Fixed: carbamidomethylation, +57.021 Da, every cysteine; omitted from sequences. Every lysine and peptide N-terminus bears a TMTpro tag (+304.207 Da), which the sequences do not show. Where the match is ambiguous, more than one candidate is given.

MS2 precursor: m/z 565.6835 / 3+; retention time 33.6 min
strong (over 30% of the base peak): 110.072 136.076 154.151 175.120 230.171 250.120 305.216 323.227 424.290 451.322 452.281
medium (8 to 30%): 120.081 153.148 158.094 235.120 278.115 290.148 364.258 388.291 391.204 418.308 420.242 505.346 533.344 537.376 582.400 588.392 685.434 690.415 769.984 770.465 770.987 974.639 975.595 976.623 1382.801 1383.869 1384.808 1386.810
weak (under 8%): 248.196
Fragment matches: 305.216 (whole tag); 175.120 (y1); 290.148 (y2); 420.242 (b1); 158.094 (y1-17)
Proposed peptide: DKVLVLEDR (90%)
Modifications: only the fixed ones
Cleavages seen: 3 of 8
Protein match: Microtubule-associated protein 1A (Map1a, Q9QYR6)
Observed mass: 1694.029 Da

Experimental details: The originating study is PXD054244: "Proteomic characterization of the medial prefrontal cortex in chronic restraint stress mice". Sample: Mus musculus. Experimental condition: material: medial prefrontal cortex. The proteins were cleaved with trypsin. Run on Orbitrap Fusion Lumos.